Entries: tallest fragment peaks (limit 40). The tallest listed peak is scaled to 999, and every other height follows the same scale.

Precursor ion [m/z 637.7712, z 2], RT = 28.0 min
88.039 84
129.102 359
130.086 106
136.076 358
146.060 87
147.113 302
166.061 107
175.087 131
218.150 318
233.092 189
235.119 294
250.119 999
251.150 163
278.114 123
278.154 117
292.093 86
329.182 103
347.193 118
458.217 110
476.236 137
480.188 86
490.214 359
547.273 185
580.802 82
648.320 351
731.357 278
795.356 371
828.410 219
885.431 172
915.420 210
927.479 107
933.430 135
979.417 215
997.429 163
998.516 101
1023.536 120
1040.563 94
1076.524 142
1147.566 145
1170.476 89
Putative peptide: NYW[Oxidation]M[Oxidation]TAEEAK (high, 90%)
Precursor error: -0.5 ppm
Bonds covered: 8 of 9
Stretches of unproven order: N1-Y2
Fragment ions: y1 147.113 | y2 218.150 | y3 347.193 | y4 476.236 | y5 547.273 | y6 648.320 | y7 795.356 | y8 997.429 | b2 278.114 | b3 480.188 | y1-H2O 129.102 | y1-NH3 130.086 | y3-H2O 329.182 | y7-CH4SO 731.357 | y8-CH4SO 933.430 | y8-H2O 979.417 | y8-H2O++ 490.214 | a2 250.119 | imm Y 136.076

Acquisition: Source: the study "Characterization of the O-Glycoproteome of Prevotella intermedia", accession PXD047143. Sample species: Prevotella intermedia ATCC 25611 = DSM 20706. Sample details: strain: ATCC 25611. Digestion of the proteins employed trypsin. Fragmentation by HCD; spectra measured on Orbitrap Fusion Lumos.